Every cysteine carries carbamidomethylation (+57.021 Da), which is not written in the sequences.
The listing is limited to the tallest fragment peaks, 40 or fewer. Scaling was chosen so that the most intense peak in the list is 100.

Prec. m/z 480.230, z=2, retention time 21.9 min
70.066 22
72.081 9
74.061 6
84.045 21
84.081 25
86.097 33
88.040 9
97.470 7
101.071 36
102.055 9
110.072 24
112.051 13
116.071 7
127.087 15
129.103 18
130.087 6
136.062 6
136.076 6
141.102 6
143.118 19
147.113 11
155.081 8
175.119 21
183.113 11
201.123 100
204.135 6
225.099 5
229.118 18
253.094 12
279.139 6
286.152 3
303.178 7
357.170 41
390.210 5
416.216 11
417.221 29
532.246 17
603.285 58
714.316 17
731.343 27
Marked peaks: 175.12 [y1 +R] | 303.18 [y2 +Q] | 417.22 [y3 +N] | 532.25 [y4 +D] | 603.29 [y5 +A] | 731.34 [y6 +Q] | 229.12 [b2 +DL] | 286.15 [y2-NH3] | 714.32 [y6-NH3] | 88.04 [a1] | 201.12 [a2] | 84.05 [imm(Q-NH3)] | 86.10 [imm(L/I)] | 101.07 [imm(Q)]
Match: DLQADNQR
Confidence: 99%
Runners-up: -
Modifications: none; Bond coverage: 6 of 7; From protein: Nuclear distribution protein nudE-like 1 (Ndel1, Q9ERR1); Species: Mus musculus

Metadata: Species sampled: Mus musculus. Sample conditions: genotype: wild type. The peptides come from proteins digested with trypsin. How were the spectra acquired? On Q Exactive Plus, using HCD.